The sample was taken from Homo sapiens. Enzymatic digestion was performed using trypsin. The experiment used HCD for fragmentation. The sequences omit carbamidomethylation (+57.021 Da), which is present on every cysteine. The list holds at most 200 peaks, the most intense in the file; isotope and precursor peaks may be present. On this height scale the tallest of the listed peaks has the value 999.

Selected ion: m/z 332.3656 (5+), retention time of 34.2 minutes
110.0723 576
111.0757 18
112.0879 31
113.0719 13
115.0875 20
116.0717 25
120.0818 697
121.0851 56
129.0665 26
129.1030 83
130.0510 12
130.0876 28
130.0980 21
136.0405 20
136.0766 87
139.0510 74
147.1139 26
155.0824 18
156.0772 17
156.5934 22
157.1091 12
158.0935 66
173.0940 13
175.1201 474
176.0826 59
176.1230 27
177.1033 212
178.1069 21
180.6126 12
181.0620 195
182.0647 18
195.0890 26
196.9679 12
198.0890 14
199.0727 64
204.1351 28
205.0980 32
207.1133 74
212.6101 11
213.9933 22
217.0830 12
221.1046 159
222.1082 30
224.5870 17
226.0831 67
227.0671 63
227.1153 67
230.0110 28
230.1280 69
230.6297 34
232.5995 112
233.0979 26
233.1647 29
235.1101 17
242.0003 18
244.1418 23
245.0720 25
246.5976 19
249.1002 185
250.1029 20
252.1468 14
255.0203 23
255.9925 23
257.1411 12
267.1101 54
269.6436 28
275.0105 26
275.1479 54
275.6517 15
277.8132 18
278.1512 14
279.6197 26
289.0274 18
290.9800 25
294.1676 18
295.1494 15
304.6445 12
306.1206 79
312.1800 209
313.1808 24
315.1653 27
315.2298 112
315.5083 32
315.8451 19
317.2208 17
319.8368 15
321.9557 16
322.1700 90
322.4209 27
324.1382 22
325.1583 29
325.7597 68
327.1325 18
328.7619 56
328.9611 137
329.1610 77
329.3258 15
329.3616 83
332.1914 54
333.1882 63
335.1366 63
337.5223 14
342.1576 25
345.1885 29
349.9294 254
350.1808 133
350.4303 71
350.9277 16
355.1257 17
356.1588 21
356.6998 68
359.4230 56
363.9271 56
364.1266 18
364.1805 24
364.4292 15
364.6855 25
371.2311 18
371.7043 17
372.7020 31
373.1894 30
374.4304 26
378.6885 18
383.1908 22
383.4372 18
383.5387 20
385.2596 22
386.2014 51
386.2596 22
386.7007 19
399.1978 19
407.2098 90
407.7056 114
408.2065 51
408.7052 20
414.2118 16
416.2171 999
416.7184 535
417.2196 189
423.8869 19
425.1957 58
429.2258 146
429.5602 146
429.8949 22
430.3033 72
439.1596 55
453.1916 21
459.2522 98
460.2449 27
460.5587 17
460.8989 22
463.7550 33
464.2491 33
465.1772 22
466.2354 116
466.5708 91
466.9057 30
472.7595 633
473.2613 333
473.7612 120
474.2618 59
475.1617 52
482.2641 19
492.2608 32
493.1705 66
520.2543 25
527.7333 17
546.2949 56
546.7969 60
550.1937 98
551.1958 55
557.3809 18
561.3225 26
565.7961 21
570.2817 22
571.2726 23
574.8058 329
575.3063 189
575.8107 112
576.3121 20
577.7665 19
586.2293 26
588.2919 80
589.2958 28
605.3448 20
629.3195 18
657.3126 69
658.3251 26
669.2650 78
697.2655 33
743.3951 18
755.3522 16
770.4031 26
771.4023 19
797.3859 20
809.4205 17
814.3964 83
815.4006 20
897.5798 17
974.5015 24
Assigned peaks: 110.0723 imm. H | 111.0757 imm. H 13C | 112.0879 imm. R-NH3 | 120.0818 imm. F | 121.0851 imm. F 13C | 156.5934 y2²⁺ | 157.1091 y1-H2O | 158.0935 y1-NH3 | 175.1201 y1 | 176.1230 y1 13C | 177.1033 internal GF-CO | 178.1069 internal GF-CO 13C | 195.0890 internal HG | 205.0980 internal GF | 226.0831 b2-H2O | 227.0671 b2-NH3 | 230.1280 y3²⁺ | 230.6297 y3²⁺ 13C | 244.1418 internal SR | 246.5976 b4-H2O²⁺ | 249.1002 internal EH-H2O | 250.1029 internal EH-H2O 13C | 267.1101 internal EH | 277.8132 y6³⁺ | 294.1676 y2-H2O | 295.1494 y2-NH3 | 312.1800 y2 | 313.1808 y2 13C | 315.5083 y7³⁺ | 315.8451 y7³⁺ 13C | 328.7619 p-H2O⁵⁺ | 328.9611 p-NH3⁵⁺ | 329.1610 p-NH3⁵⁺ 13C | 329.3616 p-NH3⁵⁺ 13C2 | 342.1576 internal HGF | 355.1257 b3-H2O | 372.7020 y5²⁺ | 383.5387 y9³⁺ | 407.2098 y6-H2O²⁺ | 407.7056 y6-NH3²⁺ | 408.2065 y6-NH3²⁺ 13C | 408.7052 y6-NH3²⁺ 13C2 | 416.2171 y6²⁺ | 416.7184 y6²⁺ 13C | 417.2196 y6²⁺ 13C2 | 429.2258 y10³⁺ | 429.5602 y10³⁺ 13C | 429.8949 y10³⁺ 13C2 | 439.1596 internal DEHG | 459.2522 y3 | 463.7550 y7-H2O²⁺ | 464.2491 y7-NH3²⁺ | 472.7595 y7²⁺ | 473.2613 y7²⁺ 13C | 473.7612 y7²⁺ 13C2 | 474.2618 y7²⁺ 13C3 | 493.1705 b4-NH3 | 520.2543 internal SREF | 546.2949 y8²⁺ | 546.7969 y8²⁺ 13C | 550.1937 b5-NH3 | 551.1958 b5-NH3 13C | 565.7961 y9-H2O²⁺ | 570.2817 y4-H2O | 574.8058 y9²⁺ | 575.3063 y9²⁺ 13C | 575.8107 y9²⁺ 13C2 | 576.3121 y9²⁺ 13C3 | 588.2919 y4 | 589.2958 y4 13C | 697.2655 b6-NH3 | 814.3964 y6-NH3 | 815.4006 y6-NH3 13C
Peptide: QDEHGFISREFHR, probability 99%
Elemental formula: C72H104N24O22 | Theoretical neutral mass: 1656.7757 Da | Error: +9.6 ppm | Bond coverage: 10 of 12 | Protein match: Alpha-crystallin B chain (CRYAB, P02511) | Location: 108-120 | Species: Homo sapiens | Order taken from the database: Q1-E3